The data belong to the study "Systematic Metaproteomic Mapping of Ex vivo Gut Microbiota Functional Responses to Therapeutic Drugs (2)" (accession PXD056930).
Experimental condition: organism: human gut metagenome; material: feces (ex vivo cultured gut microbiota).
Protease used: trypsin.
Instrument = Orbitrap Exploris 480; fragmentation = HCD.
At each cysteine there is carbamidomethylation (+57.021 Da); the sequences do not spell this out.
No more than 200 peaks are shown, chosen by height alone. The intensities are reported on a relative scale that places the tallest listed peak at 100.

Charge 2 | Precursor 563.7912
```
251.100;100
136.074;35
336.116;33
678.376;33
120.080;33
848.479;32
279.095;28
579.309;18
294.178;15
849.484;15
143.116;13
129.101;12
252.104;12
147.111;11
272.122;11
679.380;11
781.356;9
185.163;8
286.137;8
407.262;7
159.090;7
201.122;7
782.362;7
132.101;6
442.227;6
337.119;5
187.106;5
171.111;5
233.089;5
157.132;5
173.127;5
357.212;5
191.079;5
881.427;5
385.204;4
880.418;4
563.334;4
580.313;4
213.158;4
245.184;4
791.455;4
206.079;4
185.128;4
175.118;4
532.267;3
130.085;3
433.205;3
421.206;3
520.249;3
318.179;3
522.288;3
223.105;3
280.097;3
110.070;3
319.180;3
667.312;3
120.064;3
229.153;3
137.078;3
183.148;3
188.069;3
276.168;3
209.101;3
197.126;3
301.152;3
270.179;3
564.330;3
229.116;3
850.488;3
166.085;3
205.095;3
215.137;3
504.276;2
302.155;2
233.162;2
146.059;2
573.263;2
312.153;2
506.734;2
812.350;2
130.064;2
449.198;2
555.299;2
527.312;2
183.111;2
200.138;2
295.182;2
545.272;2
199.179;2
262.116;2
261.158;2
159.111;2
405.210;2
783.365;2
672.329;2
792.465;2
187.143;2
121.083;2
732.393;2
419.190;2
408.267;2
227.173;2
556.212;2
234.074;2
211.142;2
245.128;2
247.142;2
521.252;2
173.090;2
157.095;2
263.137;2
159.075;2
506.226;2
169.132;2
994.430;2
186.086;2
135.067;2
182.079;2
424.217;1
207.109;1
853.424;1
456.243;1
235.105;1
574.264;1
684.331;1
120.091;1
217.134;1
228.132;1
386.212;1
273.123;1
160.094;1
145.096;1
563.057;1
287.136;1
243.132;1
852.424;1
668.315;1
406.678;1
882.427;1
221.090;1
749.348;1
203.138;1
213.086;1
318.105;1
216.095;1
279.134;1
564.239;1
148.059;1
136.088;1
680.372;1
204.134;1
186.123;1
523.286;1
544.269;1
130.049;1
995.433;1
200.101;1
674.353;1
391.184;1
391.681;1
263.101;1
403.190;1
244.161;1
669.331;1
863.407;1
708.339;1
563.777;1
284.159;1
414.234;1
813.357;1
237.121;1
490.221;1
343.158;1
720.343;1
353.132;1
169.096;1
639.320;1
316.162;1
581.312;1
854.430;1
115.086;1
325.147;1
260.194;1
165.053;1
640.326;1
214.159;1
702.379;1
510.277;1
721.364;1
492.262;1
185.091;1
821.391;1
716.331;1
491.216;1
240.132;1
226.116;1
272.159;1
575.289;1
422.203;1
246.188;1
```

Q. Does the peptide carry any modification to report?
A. No, none.

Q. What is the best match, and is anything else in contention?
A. DYGIVGDLFK
Estimated confidence: 99%

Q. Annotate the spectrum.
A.
mz,ion
147.111,y1
294.178,y2
407.262,y3
522.288,y4
579.309,y5
678.376,y6
791.455,y7
848.479,y8
279.095,b2
336.116,b3
449.198,b4
129.101,y1-H2O
130.085,y1-NH3
276.168,y2-H2O
504.276,y4-H2O
318.105,b3-H2O
251.100,a2
421.206,a4
143.116,internal GI-CO
157.095,internal VG
171.111,internal GI
185.163,internal IV-CO
201.122,internal DL-CO
213.158,internal IV
221.090,internal YG
229.116,internal DL
233.162,internal LF-CO
261.158,internal LF
270.179,internal GIV
272.122,internal VGD
286.137,internal GDL
385.204,internal IVGD
433.205,internal GDLF
120.080,F immonium
136.074,Y immonium
121.083,F immonium isotope
137.078,Y immonium isotope
252.104,a2 isotope
273.123,internal VGD isotope
280.097,b2 isotope
295.182,y2 isotope
337.119,b3 isotope
408.267,y3 isotope
523.286,y4 isotope
580.313,y5 isotope
581.312,y5 2nd isotope
679.380,y6 isotope
792.465,y7 isotope
849.484,y8 isotope
850.488,y8 2nd isotope

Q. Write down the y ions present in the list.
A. y1, y2, y3, y4, y5, y6, y7 and y8.

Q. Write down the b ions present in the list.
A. b2, b3 and b4.